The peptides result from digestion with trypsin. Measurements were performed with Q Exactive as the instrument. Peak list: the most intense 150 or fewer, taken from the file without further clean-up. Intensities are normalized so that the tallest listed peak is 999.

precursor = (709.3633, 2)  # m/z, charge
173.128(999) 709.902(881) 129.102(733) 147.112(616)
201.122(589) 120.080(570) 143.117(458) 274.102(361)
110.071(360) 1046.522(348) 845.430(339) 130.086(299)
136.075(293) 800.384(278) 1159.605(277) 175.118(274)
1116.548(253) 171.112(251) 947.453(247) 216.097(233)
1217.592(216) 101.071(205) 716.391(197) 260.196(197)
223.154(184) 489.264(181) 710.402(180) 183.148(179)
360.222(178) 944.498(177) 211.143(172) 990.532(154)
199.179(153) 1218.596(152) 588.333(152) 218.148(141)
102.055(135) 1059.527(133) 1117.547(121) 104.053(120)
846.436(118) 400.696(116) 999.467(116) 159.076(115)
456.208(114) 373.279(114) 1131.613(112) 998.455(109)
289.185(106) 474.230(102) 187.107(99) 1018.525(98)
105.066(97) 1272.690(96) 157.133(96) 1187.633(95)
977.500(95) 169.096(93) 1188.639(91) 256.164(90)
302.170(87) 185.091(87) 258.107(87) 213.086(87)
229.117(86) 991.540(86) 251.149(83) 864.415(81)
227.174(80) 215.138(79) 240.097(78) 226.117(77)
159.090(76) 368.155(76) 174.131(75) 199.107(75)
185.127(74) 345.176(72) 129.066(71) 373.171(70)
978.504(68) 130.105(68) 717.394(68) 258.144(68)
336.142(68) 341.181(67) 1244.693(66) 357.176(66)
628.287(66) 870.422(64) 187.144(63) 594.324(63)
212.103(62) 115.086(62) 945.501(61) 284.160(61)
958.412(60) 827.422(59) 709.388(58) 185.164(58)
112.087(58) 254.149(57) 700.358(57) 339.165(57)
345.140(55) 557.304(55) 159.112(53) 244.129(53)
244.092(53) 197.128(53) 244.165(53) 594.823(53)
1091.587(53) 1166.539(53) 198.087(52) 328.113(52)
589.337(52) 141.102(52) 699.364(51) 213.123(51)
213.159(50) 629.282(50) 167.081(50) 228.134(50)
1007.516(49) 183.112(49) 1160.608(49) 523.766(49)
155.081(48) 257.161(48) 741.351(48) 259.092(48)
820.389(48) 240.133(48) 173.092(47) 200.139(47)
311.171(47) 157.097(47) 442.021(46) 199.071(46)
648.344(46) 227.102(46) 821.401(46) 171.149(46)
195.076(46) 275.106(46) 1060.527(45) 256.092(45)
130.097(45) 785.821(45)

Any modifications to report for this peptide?
No, none.

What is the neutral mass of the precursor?
A neutral mass of 1416.712 Da follows from (m/z − 1.00728) × 2.

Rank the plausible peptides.
SLTGDVEQVEAAAK (near certain)

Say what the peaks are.
147.112 = y1+; 218.148 = y2+; 289.185 = y3+; 360.222 = y4+; 489.264 = y5+; 588.333 = y6+; 716.391 = y7+; 845.430 = y8+; 944.498 = y9+; 1059.527 = y10+; 1116.548 = y11+; 1217.592 = y12+; 201.122 = b2+; 302.170 = b3+; 129.102 = y1-H2O+; 130.086 = y1-NH3+; 200.139 = y2-H2O+; 699.364 = y7-NH3+; 827.422 = y8-H2O+; 183.112 = b2-H2O+; 284.160 = b3-H2O+; 341.181 = b4-H2O+; 456.208 = b5-H2O+; 173.128 = a2+; 700.358 = p-H2O++; 256.092 = internal-TGD-H2O; 274.102 = internal-TGD; 339.165 = internal-VEQ-H2O; 357.176 = internal-VEQ; 373.171 = internal-TGDV; 101.071 = Imm-Q; 102.055 = Imm-E; 130.105 = y1-H2O+ isotope; 174.131 = a2+ isotope; 275.106 = internal-TGD isotope; 589.337 = y6+ isotope; 717.394 = y7+ isotope; 846.436 = y8+ isotope; 945.501 = y9+ isotope; 1060.527 = y10+ isotope; 1117.547 = y11+ isotope; 1218.596 = y12+ isotope
Probably co-isolated: RATVENEFVLLK, charge 2, m/z 709.90; its peaks: 260.196 = y2+; 373.279 = y3+; 557.304 = b5+; 800.384 = b7+; 947.453 = b8+; 991.540 = y8+; 1046.522 = b9+; 1159.605 = b10+; 1272.690 = b11+